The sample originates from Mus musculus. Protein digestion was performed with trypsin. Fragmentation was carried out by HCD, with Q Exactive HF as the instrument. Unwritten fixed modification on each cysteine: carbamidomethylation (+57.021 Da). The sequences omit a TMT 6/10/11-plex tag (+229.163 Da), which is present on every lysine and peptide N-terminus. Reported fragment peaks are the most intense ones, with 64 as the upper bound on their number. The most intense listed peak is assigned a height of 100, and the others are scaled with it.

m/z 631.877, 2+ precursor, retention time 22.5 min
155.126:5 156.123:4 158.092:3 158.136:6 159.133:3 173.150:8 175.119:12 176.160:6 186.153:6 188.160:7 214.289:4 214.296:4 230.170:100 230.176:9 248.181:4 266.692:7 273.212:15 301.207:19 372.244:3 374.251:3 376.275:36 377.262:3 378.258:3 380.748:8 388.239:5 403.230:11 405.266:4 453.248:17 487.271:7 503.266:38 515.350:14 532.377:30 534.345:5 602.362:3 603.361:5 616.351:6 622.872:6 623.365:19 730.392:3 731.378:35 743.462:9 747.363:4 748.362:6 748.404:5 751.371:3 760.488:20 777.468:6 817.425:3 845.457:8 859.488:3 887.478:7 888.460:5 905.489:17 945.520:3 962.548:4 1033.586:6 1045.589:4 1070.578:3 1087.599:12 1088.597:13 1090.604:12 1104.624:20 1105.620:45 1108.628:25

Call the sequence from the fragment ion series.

Neutral precursor mass: 1261.739 Da, from m/z 631.877 at charge 2+.

The y-ion series, read from the C-terminus, with a start of 19.018 (water plus a proton):
y1 376.275: +357.257 = K(+229.16)
y2 532.377: +156.102 = R
y4 760.488: +228.111 = tentatively D + L/I, or E + V, or M + P, order unknown
y6 962.548: +202.060 = tentatively A + M, or D + S, order unknown
Delta mass, final y ion to intact peptide (MH+): 300.20 = A with the terminal +229.16

The b series is read from the N-terminus and starts from a proton (1.007):
b1 301.207: +300.200 = A with the terminal +229.16
b2 388.239: +87.032 = S
b3 503.266: +115.027 = D
b4 616.351: +113.085 = L/I
b5 731.378: +115.027 = D
b6 887.478: +156.100 = R
Last b ion to MH+ minus water: 357.26 = K(+229.16)

The matching peptide is ASDLDRK; 1261.740 Da is its calculated mass. Note that the steps do not separate L from I.

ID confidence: confident
Ions assigned:
376.28,y1
532.38,y2
760.49,y4
380.75,y4²⁺
962.55,y6
301.21,b1
388.24,b2
503.27,b3
616.35,b4
731.38,b5
887.48,b6
515.35,y2-NH3
743.46,y4-NH3
945.52,y6-NH3
273.21,a1
859.49,a6
622.87,precursor-H2O²⁺
623.37,precursor-NH3²⁺
230.17,whole tag
Probably co-isolated: AADGSVSAK (2+), giving b2 372.24, b3 487.27, y3 534.35, b6 730.39, y6 777.47, b7 817.43, b8 888.46